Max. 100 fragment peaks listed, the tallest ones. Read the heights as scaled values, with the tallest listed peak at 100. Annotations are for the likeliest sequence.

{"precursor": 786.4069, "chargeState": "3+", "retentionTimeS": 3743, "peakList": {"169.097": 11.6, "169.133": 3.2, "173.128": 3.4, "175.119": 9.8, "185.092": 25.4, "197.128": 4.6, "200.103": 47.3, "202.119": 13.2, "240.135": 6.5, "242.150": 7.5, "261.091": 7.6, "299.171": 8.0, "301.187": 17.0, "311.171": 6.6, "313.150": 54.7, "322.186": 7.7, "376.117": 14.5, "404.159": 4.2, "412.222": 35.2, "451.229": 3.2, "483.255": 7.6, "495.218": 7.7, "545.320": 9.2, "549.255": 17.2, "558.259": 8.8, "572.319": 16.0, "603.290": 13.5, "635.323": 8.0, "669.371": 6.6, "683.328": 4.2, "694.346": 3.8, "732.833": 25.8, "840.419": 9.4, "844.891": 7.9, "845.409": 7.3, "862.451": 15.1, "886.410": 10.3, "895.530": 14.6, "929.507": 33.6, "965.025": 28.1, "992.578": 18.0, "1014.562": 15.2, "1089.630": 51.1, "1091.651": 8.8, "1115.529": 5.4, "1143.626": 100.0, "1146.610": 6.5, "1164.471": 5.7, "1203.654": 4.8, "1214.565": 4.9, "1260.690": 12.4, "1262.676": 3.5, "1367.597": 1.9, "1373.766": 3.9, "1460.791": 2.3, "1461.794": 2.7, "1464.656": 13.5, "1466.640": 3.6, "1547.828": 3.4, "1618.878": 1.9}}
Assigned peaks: y10 at 1143.626, b11-H2O 2+ at 549.255, y10 2+ at 572.319, y7 at 862.451, b6 at 603.290, b9 at 886.410, y1 at 175.119, b11 2+ at 558.259, y5 at 635.323, int ALN at 299.171, y2 at 322.186, b11 at 1115.529, b12 at 1214.565, b7-NH3 at 683.328, b4 at 404.159
Leading candidate: ASNMKAPGEQTVPALNLQNAFR
Estimated probability: 90%
Modifications: none | Calculated mass: 2356.1958 Da | Error: +1.3 ppm | Explained intensity: 29% | Backbone bonds with an ion: 9 of 21 | Precursor neutral mass: 2356.199 Da | Residues the ladder does not order: A1-M4, K5-A6, P7-E9, Q10-T11, P13-L15, N16-L17, Q18-A20

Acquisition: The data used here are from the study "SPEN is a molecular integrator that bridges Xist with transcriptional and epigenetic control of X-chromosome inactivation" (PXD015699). In terms of species, the sample is from Mus musculus. Sample details: material: nuclear extract; extract: GFP-trap immunoprecipitate. Protein cleavage by trypsin. Setup: Q Exactive HF-X, HCD.